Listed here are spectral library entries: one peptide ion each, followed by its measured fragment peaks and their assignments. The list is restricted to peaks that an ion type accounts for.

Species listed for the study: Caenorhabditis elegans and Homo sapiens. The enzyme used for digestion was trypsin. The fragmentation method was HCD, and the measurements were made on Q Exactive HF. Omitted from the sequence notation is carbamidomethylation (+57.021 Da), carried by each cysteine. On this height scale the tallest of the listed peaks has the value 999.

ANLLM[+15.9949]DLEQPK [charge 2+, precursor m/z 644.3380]
BEGIN PEAKS
101.071 [87] "immonium Q",
102.055 [94] "immonium E",
104.053 [78] "immonium M",
129.102 [186] "y(1)-18",
130.087 [133] "y(1)-17",
147.113 [230] "y(1)",
158.093 [83] "a(2)",
169.062 [127] "b(2)-17",
186.088 [999] "b(2)",
226.155 [75] "y(2)-18",
244.166 [438] "y(2)",
299.172 [310] "b(3)",
354.214 [110] "y(3)-18",
355.198 [109] "y(3)-17",
372.223 [73] "y(3)",
501.267 [74] "y(4)",
614.349 [109] "y(5)",
729.379 [139] "y(6)",
812.418 [187] "y(7)-64",
876.418 [242] "y(7)",
989.501 [135] "y(8)"
END PEAKS
Estimated confidence: near certain, 99%

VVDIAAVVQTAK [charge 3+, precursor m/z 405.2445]
BEGIN PEAKS
84.045 [72] "immonium Q-17",
84.081 [142] "immonium K-17",
86.097 [999] "immonium L/I",
101.071 [68] "immonium Q",
129.103 [206] "y(1)-18",
130.087 [131] "y(1)-17",
143.118 [134] "int(AV-28)",
147.113 [280] "y(1)",
171.113 [111] "int(AV)",
171.149 [372] "a(2)",
185.129 [81] "int(IA)",
187.108 [544] "int(VD-28)",
199.145 [161] "b(2)",
201.123 [406] "y(2)-17",
212.104 [69] "int(QT-18)",
215.103 [51] "int(VD)",
218.150 [138] "y(2)",
228.135 [146] "int(VQ)",
229.118 [168] "int(DI)",
230.115 [60] "int(QT)",
242.150 [102] "int(AAV)",
256.165 [53] "int(IAA)",
300.156 [162] "int(DIA)",
301.152 [53] "int(QTA)",
311.172 [51] "int(VQT-18)",
314.171 [358] "b(3)",
319.198 [316] "y(3)",
328.187 [77] "int(VDI)",
329.180 [74] "int(VQT)",
371.191 [157] "int(DIAA)",
427.255 [69] "b(4)",
429.246 [135] "y(4)-18",
430.230 [255] "y(4)-17",
447.256 [230] "y(4)",
498.294 [64] "b(5)",
546.326 [479] "y(5)",
569.331 [80] "b(6)",
645.393 [86] "y(6)",
716.429 [68] "y(7)"
END PEAKS
Estimated confidence: near certain, 99%

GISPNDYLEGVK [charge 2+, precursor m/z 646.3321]
BEGIN PEAKS
102.056 [169] "immonium E",
129.102 [373] "y(1)-18",
130.086 [223] "y(1)-17",
136.076 [252] "immonium Y",
143.118 [999] "a(2)",
147.113 [497] "y(1)",
157.097 [218] "int(GV)",
171.113 [646] "b(2)",
183.113 [61] "int(IS-18)",
184.109 [61] "int(PN-28)",
185.092 [153] "int(SP)",
201.123 [162] "int(IS)",
212.103 [237] "int(PN)",
215.139 [72] "int(LE-28)",
243.135 [107] "int(LE)",
246.182 [68] "y(2)",
258.145 [151] "b(3)",
303.203 [236] "y(3)",
327.130 [140] "int(PND)",
414.163 [65] "int(SPND)",
432.246 [162] "y(4)",
490.196 [65] "int(PNDY)",
509.246 [134] "y(9)-17(2+)",
517.762 [659] "y(9)(2+)",
545.331 [143] "y(5)",
552.768 [77] "y(10)-17(2+)",
561.279 [89] "y(10)(2+)",
708.391 [181] "y(6)",
823.423 [232] "y(7)",
920.434 [61] "y(8)-17",
937.467 [404] "y(8)",
1034.517 [290] "y(9)",
1121.552 [146] "y(10)"
END PEAKS
Estimated confidence: near certain, 99%